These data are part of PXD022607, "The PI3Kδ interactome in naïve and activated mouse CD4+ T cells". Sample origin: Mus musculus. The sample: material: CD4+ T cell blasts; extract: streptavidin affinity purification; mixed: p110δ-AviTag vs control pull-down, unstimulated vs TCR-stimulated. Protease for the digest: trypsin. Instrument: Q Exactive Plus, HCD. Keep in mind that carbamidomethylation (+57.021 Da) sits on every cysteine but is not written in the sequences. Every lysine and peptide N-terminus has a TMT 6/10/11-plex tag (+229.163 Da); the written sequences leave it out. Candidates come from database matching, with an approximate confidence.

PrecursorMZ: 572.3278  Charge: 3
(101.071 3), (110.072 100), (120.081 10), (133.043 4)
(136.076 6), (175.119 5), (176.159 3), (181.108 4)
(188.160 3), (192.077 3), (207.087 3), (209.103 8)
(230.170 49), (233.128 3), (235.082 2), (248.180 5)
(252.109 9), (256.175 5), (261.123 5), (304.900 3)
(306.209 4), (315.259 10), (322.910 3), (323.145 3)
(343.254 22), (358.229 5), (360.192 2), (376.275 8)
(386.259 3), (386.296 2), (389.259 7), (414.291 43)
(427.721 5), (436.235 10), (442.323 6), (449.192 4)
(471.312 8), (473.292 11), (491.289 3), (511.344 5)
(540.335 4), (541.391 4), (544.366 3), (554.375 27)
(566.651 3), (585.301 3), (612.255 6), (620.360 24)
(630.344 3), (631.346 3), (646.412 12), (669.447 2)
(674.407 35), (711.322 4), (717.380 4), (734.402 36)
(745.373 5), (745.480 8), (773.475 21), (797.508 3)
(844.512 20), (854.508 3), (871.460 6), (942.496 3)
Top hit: IAPYVAHNFN(-nh3)K 75%
Precursor neutral mass: 1713.962 Da
Fragment annotation: immonium H (110.07) | immonium F (120.08) | immonium Y (136.08) | int. AH-CO (181.11) | int. AH (209.10) | intact tag (230.17) | int. PY-CO (233.13) | int. HN (252.11) | int. PY (261.12) | a1 (315.26) | int. AHN (323.15) | b1 (343.25) | int. PYV (360.19) | y1 (376.28) | a2 (386.30) | b2 (414.29) | y5-NH3^2 (427.72) | y5^2 (436.24) | y2 (473.29) | b7^2 (491.29) | b3 (511.34) | precursor-NH3^3 (566.65) | y3 (620.36) | a4 (646.41) | b4 (674.41) | y4-NH3 (717.38) | y4 (734.40) | a5 (745.48) | b5 (773.48) | b6 (844.51) | y5 (871.46) | y6 (942.50)